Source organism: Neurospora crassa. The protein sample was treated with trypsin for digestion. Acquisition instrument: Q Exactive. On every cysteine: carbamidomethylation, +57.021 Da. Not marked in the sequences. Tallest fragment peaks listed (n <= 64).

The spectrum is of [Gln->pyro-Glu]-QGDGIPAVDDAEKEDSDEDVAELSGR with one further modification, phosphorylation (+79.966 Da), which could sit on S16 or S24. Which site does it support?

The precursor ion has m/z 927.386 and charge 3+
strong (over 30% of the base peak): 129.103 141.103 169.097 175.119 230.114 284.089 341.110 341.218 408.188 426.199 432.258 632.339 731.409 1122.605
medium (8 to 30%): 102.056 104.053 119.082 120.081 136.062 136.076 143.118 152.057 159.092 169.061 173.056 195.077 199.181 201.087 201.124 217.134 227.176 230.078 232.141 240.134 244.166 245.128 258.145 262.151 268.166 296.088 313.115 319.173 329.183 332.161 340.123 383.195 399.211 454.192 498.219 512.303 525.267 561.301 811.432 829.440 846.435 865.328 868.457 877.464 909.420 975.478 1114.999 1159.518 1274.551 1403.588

A fit to y4 at 432.258, y6 at 632.339 and y7 at 731.409 is obtained with S16 and not with S24. The modified site is S16, giving [Gln->pyro-Glu]-QGDGIPAVDDAEKEDS[Phospho]DEDVAELSGR.

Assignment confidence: 0.99
Peaks accounted for: 175.119 = y1, 232.141 = y2, 319.173 = y3, 432.258 = y4, 561.301 = y5, 632.339 = y6, 731.409 = y7, 846.435 = y8, 975.478 = y9, 169.061 = b2, 284.089 = b3, 341.110 = b4, 454.192 = b5, 1159.518 = y11-98, 1274.551 = y12-98, 1403.588 = y13-98, 1114.999 = y21-98(2+), 313.115 = a4, 426.199 = a5, 230.078 = GDG internal, 240.134 = LSG-18 internal, 258.145 = LSG internal, 268.166 = GIP internal, 329.183 = AEK internal, 383.195 = DGIP internal, 498.219 = PAVDD internal, 102.056 = E immonium